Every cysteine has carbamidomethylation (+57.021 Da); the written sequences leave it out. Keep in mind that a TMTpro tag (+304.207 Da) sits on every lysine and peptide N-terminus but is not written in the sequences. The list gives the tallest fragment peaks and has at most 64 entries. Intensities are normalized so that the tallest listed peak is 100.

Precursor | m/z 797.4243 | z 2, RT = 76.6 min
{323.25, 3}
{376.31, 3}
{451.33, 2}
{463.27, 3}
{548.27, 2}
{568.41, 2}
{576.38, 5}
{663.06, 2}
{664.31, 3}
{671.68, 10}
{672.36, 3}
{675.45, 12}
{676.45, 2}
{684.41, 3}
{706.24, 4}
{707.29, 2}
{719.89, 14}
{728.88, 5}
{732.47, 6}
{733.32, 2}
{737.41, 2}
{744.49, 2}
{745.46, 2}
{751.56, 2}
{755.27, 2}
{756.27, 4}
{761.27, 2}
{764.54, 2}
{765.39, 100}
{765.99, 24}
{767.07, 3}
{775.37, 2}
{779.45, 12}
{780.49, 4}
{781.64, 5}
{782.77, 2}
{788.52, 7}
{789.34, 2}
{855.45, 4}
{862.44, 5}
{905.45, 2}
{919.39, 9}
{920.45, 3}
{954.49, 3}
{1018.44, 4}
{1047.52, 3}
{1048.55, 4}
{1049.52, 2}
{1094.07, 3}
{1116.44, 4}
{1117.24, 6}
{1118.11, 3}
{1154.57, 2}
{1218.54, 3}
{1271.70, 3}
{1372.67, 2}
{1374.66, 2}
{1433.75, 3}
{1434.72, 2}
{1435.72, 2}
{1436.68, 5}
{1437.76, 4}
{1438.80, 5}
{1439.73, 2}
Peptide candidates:
#1 ASIVGPPM(ox)SCVR | very high, 99%
Modified residues: oxidation on M8 | Elemental formula: C61[13C]7H117N17[15N]2O20S2 | Calculated mass: 1592.8339 Da | Precursor mass error: +0.1 ppm | Protein match: Endoribonuclease Dicer (DICER1, Q9UPY3) | Position in protein: 677-688 | Taxon: Homo sapiens | Precursor neutral mass: 1592.834 Da | Residues whose order the peaks leave open: P7-R12
Fragment ions:
m/z 376.31: b1
m/z 463.27: b2
m/z 576.38: b3
m/z 675.45: b4
m/z 676.45: b4 iso1
m/z 732.47: b5
m/z 733.32: b5 iso1
m/z 765.39: y6
m/z 788.52: parent-18(2+)
m/z 862.44: y7
m/z 919.39: y8
m/z 920.45: y8 iso1
m/z 1018.44: y9
m/z 1218.54: y11

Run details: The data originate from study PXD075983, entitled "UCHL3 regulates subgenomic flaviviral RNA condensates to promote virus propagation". Organism: Homo sapiens. Peptides were produced with trypsin as the protease. Fragmentation was carried out by CID, with Q Exactive HF as the instrument. Expect fragment mass errors of up to 0.5 m/z.